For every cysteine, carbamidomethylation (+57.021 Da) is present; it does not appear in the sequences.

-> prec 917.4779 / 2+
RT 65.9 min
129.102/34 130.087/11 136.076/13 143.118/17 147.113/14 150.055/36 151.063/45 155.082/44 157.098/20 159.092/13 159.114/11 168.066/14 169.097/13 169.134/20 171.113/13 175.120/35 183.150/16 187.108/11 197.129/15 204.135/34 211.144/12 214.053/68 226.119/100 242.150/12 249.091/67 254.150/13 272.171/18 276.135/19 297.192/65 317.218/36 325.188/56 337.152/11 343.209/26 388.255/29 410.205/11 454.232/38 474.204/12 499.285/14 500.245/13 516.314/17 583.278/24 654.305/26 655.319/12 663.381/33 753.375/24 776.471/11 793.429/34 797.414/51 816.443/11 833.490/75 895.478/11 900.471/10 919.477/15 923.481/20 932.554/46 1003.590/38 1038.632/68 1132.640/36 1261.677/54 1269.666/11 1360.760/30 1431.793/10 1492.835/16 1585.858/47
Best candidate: TM(+15.99)PGAVEEAVGLFQALGK, probability 99%
Modified residues: oxidation on M2 | Chemical formula: C81H132N20O26S | Theoretical neutral mass: 1832.9342 Da | Explained intensity: 51% | Bonds covered: 15 of 17 | Precursor neutral mass: 1832.941 Da | Residues the ladder does not order: T1-M2, P3-G4
Assigned peaks: 147.113 [y1] | 204.135 [y2] | 317.218 [y3] | 388.255 [y4] | 516.314 [y5] | 663.381 [y6] | 776.471 [y7] | 833.490 [y8] | 932.554 [y9] | 1003.590 [y10] | 1132.640 [y11] | 1261.677 [y12] | 1360.760 [y13] | 1431.793 [y14] | 1585.858 [y16] | 793.429 [y16++] | 249.091 [b2] | 474.204 [b5] | 129.102 [y1-H2O] | 130.087 [y1-NH3] | 187.108 [y2-NH3] | 499.285 [y5-NH3] | 410.205 [b5-CH4SO] | 226.119 [internal PGA] | 242.150 [internal ALG] | 325.188 [internal PGAV] | 454.232 [internal PGAVE]

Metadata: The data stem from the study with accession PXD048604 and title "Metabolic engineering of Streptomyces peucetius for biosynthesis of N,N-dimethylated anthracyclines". This sample is of Streptomyces peucetius subsp. caesius origin. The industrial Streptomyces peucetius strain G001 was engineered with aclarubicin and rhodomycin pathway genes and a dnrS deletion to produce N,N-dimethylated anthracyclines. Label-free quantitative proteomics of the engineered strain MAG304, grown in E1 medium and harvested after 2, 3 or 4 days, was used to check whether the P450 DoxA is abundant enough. Enzyme: trypsin. Instrument: Q Exactive HF (fragmentation by HCD).